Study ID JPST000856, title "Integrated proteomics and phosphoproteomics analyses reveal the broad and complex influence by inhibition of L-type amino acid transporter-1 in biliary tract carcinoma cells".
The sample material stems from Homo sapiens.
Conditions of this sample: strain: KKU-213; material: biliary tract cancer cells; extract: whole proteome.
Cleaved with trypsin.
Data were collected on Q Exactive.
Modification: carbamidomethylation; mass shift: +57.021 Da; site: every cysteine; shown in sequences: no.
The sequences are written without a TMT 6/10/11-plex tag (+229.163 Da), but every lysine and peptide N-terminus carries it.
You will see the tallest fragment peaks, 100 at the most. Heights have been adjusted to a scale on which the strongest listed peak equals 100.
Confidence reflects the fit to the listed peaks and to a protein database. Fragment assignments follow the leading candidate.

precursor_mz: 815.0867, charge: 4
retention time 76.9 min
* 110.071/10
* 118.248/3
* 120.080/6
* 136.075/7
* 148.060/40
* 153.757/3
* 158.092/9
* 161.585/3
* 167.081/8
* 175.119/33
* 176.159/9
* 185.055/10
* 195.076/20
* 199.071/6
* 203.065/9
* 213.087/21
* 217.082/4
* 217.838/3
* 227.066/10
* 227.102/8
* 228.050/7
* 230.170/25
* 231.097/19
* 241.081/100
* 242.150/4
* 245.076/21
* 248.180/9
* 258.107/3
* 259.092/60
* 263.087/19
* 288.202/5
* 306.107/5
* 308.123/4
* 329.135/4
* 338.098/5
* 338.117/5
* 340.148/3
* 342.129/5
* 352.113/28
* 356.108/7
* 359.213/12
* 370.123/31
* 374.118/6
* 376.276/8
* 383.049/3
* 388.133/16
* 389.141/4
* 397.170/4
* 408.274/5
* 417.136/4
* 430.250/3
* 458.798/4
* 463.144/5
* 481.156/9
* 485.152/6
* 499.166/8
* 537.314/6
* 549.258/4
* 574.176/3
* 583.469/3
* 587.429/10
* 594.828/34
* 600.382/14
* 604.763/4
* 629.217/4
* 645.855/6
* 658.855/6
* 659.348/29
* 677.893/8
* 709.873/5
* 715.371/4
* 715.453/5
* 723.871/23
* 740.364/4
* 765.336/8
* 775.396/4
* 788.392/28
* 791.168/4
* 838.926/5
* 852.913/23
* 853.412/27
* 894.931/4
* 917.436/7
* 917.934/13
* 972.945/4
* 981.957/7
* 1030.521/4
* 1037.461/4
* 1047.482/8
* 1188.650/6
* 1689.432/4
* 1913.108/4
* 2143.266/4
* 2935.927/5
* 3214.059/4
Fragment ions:
ion	m/z
y1	148.060
b6++	594.828
EEE-H2O internal	370.123
b7++	659.348
b9++	788.392
b10++ isotope	853.412
cleaved tag	230.170
b10++	852.913
b8++	723.871
y2-H2O	245.076
y2	263.087
EEE internal	388.133
b11++ isotope	917.934
b1	587.429
b11++	917.436
b12++	981.957
b5++	537.314
b6	1188.650
y3-H2O	374.118
b3++	408.274
b12-H2O++	972.945
Leading candidate: KVEEEDEEEEEEEEEEEEEEDE, very strong, 99%
Calculated monoisotopic mass: 3256.3204 Da | Precursor error: -0.8 ppm | Intensity explained: 37% | Cleavages seen: 12 of 21 | Source protein: High mobility group protein B3 (HMGB3, O15347) | Location: 179-200 | Stretches of unproven order: V2-E3